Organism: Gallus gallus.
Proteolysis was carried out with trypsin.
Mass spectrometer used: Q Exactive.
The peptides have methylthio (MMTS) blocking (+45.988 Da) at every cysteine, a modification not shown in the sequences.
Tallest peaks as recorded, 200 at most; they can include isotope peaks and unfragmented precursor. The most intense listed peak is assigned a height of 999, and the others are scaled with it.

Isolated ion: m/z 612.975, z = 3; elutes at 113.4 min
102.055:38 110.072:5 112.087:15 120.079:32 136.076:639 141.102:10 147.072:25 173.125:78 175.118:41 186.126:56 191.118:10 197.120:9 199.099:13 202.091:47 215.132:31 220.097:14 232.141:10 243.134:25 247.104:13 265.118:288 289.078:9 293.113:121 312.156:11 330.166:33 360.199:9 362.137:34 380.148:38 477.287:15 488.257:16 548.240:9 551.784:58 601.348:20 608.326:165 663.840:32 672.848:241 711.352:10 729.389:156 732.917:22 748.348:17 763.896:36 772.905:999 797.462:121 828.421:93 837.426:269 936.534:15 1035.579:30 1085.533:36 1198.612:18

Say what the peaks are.
imm E (102.055), imm R-17 (112.087), imm Y (136.076), y1 (175.118), y2 (232.141), internal-LE (243.134), a2 (265.118), b2 (293.113), internal-ESL-18 (312.156), internal-ESL (330.166), y3 (360.199), b3-18 (362.137), b3 (380.148), y8^2+ (477.287), y4 (488.257), y9^2+ (551.784), y5 (601.348), y10^2+ (608.326), y11-18^2+ (663.840), y11^2+ (672.848), y12^2+ (729.389), y13-18^2+ (763.896), y13^2+ (772.905), y7 (797.462), y14-18^2+ (828.421), y14^2+ (837.426), y8-17 (936.534), y9-17 (1085.533), y10-17 (1198.612)

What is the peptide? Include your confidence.
YESLELCRPVLQQGR
Confidence: 0.99

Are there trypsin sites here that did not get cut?
The peptide contains none.